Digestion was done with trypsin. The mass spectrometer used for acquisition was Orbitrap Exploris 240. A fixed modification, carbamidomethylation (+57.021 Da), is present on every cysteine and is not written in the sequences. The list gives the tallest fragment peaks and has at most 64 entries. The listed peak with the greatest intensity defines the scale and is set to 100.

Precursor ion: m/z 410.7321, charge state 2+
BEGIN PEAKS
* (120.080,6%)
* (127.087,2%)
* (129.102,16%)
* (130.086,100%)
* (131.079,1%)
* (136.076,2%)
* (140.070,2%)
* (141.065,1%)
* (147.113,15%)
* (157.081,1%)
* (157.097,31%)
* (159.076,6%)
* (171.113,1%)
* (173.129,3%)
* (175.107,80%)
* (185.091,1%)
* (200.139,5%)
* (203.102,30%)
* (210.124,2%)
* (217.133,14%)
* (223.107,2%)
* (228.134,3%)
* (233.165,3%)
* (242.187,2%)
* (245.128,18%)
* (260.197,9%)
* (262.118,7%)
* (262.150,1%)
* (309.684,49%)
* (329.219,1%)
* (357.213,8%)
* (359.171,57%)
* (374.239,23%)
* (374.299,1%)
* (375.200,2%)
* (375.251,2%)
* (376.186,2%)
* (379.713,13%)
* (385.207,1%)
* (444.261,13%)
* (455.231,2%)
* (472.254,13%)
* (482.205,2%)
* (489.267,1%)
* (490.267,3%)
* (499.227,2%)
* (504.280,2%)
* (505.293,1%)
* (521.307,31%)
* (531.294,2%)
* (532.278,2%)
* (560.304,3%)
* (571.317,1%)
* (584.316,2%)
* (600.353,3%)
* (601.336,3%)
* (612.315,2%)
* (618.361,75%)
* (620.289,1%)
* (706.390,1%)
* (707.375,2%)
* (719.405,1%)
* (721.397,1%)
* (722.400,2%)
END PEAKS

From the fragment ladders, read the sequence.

The precursor sits at m/z 410.7321 with charge 2+, so the neutral mass is 819.450 Da.

y series, read from the C-terminus, beginning at water plus a proton (19.018):
y1 147.113: +128.095 = K
y2 260.197: +113.084 = L/I
y3 374.239: +114.042 = N
y4 521.307: +147.068 = F
y5 618.361: +97.054 = P
y6 719.405: +101.044 = T
What is left from the last y ion to MH+: 101.05 = T

Peptide match TTPFNLK; calc. mass 819.449 Da. Caveat: nothing in these steps tells L from I.

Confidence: 0.99
Explained peaks: 130.086 y1-NH3 | 175.107 a2 | 618.361 y5 | 359.171 PFN internal | 309.684 y5^2+ | 521.307 y4 | 203.102 b2 | 374.239 y3 | 245.128 PF internal | 129.102 y1-H2O | 147.113 y1 | 217.133 PF-CO internal | 472.254 PFNL internal | 260.197 y2 | 357.213 y3-NH3 | 262.118 FN internal | 120.080 F immonium | 200.139 NL-CO internal | 228.134 NL internal | 601.336 y5-NH3 | 375.200 FNL internal | 504.280 y4-NH3 | 242.187 y2-H2O | 185.091 b2-H2O | 719.405 y6